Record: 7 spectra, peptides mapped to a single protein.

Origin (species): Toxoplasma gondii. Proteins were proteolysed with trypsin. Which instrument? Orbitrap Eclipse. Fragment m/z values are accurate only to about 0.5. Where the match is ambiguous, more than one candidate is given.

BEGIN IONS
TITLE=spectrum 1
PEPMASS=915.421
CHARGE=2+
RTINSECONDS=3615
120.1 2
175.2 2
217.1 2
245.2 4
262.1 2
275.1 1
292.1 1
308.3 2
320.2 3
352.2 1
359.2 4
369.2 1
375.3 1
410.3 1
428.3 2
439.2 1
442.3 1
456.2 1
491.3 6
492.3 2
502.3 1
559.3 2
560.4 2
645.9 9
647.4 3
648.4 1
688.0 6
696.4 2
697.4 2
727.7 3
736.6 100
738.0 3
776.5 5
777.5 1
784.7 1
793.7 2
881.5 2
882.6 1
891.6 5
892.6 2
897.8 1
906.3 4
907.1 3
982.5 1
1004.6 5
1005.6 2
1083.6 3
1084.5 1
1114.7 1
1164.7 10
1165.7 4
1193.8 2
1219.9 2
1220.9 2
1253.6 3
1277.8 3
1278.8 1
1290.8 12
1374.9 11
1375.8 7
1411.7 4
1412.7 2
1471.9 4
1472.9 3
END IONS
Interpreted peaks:
217.1 a2
245.2 b2
359.2 b3
560.4 y5
647.4 y6
688.0 y12++
727.7 y13-H2O++
736.6 y13++
776.5 y7
777.5 y7 M+1
793.7 y14++
891.6 y8
892.6 y8 M+1
1004.6 y9
1005.6 y9 M+1
1164.7 y10
1253.6 b11-NH3
1277.8 y11
1278.8 y11 M+1
1374.9 y12
1375.8 y12 M+1
1471.9 y13
1472.9 y13 M+1
Sequence: DENPPLC(+57.02)LDESGQISR
Confidence in the match: firm

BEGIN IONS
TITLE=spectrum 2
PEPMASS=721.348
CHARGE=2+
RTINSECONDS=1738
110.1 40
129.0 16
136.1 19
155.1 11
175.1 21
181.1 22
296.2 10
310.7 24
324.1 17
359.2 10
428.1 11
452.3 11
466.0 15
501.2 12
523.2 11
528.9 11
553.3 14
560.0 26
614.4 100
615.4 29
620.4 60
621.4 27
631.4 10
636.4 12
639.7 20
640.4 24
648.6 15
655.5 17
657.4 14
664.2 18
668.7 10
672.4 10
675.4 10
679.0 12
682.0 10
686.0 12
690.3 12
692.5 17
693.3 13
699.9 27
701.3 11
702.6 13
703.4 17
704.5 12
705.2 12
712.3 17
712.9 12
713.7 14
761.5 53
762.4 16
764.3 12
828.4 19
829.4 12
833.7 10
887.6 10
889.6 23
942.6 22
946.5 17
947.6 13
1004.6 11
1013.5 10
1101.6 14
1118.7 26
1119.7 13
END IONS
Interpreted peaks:
175.1 y1
296.2 a2
324.1 b2
359.2 y3
553.3 b4
560.0 y10++
614.4 y6
615.4 y6 M+1
664.2 b5-NH3
712.3 precursor-H2O++
761.5 y7
762.4 y7 M+1
828.4 b6
829.4 b6 M+1
889.6 y8
1004.6 y9
1101.6 y10-NH3
1118.7 y10
1119.7 y10 M+1
Sequence: YC(+57.02)NDKFPGTIAR
Confidence in the match: firm

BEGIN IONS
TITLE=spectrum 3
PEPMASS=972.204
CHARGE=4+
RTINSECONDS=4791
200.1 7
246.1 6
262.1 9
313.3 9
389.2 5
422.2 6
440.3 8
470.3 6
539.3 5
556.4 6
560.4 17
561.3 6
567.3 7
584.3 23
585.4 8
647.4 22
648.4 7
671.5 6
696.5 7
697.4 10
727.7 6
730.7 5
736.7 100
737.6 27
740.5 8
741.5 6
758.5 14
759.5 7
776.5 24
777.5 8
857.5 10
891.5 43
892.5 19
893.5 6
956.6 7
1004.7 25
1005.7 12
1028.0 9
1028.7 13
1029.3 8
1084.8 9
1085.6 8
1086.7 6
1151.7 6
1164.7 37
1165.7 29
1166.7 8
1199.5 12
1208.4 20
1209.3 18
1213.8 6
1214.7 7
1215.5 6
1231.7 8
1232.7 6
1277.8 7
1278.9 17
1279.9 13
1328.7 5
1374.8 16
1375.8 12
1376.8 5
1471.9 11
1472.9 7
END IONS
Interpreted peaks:
200.1 b2
262.1 y2
313.3 b3
440.3 b5-NH3
539.3 b6-NH3
556.4 b6
560.4 y5
561.3 y5 M+1
647.4 y6
648.4 y6 M+1
671.5 b7
736.7 y13++
740.5 b8-H2O
758.5 b8
776.5 y7
777.5 y7 M+1
891.5 y8
892.5 y8 M+1
1004.7 y9
1005.7 y9 M+1
1028.0 y18++
1029.3 b19++
1084.8 y19++
1164.7 y20++ or y10
1208.4 b22++
1231.7 b12
1232.7 b12 M+1
1277.8 y11
1278.9 y22++
1374.8 y12
1375.8 y12 M+1
1471.9 y13
1472.9 y13 M+1
Sequence: QAIGSVDSPC(+57.02)SEVEVC(+57.02)LPKDENPPLC(+57.02)LDESGQISR
Confidence in the match: firm

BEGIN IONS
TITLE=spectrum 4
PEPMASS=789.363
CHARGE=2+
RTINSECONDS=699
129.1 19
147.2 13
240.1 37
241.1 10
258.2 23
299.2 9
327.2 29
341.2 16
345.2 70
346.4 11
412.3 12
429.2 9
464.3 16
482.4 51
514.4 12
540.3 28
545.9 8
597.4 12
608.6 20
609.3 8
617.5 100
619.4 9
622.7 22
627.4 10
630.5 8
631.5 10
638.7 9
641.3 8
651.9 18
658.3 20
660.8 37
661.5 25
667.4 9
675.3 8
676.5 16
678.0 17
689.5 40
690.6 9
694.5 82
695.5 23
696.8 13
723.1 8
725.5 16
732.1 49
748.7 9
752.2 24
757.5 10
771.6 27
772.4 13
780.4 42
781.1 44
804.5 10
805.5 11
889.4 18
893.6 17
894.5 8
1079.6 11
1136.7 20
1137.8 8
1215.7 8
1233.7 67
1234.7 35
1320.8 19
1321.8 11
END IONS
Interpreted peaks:
129.1 y1-H2O
147.2 y1
240.1 b2-H2O
258.2 b2
327.2 b3-H2O
345.2 b3 or y3
464.3 y4-H2O
482.4 y4
540.3 y10++
597.4 y5
617.5 y12++ or b12++
660.8 y13++
667.4 b7-H2O
676.5 y6-H2O
694.5 y6
695.5 y6 M+1
780.4 precursor-H2O++
804.5 y7-H2O
805.5 y7-NH3
893.6 y8
894.5 y8 M+1
1079.6 y10
1136.7 y11
1137.8 y11 M+1
1215.7 y12-H2O or b12-H2O
1233.7 y12
1234.7 y12 M+1
1320.8 y13
1321.8 y13 M+1
Sequence: EQSPGGEAQPDHPTK
Confidence in the match: firm

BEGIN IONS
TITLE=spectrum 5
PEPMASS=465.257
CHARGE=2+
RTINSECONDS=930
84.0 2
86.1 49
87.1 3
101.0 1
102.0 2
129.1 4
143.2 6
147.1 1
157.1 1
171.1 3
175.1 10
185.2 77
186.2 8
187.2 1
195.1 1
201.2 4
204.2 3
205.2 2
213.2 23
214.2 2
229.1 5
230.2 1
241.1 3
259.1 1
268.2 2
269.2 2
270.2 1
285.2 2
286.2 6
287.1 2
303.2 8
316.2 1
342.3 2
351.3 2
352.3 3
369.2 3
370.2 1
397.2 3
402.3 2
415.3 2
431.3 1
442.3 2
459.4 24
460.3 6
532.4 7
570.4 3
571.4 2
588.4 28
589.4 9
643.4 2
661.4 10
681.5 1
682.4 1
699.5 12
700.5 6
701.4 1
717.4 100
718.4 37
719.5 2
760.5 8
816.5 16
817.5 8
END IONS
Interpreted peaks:
175.1 y1
185.2 a2
213.2 b2
286.2 y2-NH3
303.2 y2
402.3 y3
459.4 y4
460.3 y4 M+1
570.4 y5-H2O
588.4 y5
589.4 y5 M+1
699.5 y6-H2O
717.4 y6
718.4 y6 M+1
816.5 y7
817.5 y7 M+1
Sequence: LVEEGVQR
Confidence in the match: firm

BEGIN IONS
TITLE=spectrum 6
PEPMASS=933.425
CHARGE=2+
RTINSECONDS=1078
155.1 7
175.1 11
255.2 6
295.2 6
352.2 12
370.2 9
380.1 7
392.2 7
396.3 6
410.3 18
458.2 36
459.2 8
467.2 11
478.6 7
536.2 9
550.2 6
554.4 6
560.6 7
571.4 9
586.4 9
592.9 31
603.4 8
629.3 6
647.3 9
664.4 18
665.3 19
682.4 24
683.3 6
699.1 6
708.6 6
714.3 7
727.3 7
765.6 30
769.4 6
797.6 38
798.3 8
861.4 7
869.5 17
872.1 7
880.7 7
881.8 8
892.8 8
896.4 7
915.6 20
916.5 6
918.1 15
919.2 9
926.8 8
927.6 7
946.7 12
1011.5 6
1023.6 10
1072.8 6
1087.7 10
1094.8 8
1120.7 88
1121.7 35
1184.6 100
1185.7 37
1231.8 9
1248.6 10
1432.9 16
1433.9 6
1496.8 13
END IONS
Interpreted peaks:
175.1 y1
255.2 b4-H2O
352.2 b5-H2O
370.2 b5
458.2 y4
459.2 y4 M+1
467.2 b6
536.2 b7-H2O
554.4 b7
586.4 y5
592.9 y10++
664.4 b8-H2O
665.3 b8-NH3
682.4 b8
683.3 b8 M+1
714.3 y6
797.6 y14++
861.4 y7
1087.7 y9
1184.6 y10
1185.7 y10 M+1
1496.8 y13
Sequence: TGGGPPSQPPEM(+15.99)QQPADR
Confidence in the match: firm

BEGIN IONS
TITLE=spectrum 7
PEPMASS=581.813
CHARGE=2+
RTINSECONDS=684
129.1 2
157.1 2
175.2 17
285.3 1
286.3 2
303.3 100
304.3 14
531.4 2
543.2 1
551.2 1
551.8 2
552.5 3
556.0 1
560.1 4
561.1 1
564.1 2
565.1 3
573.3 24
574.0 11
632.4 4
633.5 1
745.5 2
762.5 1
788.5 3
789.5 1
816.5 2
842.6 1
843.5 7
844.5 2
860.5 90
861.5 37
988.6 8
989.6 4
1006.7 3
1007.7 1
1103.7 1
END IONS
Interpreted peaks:
157.1 y1-H2O
175.2 y1
285.3 y2-H2O
303.3 y2
531.4 y4
632.4 b6
633.5 b6 M+1
745.5 b7
843.5 b8-NH3
844.5 b8-NH3 M+1
860.5 b8
861.5 b8 M+1
1006.7 y9
1007.7 y9 M+1
Sequence: RGTSTELDKR
Confidence in the match: firm

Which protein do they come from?
Micronemal protein 1 (MIC1, O00834).

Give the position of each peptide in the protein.
LVEEGVQR (134-141), YCNDKFPGTIAR (153-164), RGTSTELDKR (208-217), QAIGSVDSPCSEVEVCLPKDENPPLCLDESGQISR (227-261), DENPPLCLDESGQISR (246-261), TGGGPPSQPPEMQQPADR (262-279), EQSPGGEAQPDHPTK (288-302).

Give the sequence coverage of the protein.
98 of 456 amino acid residues (21%).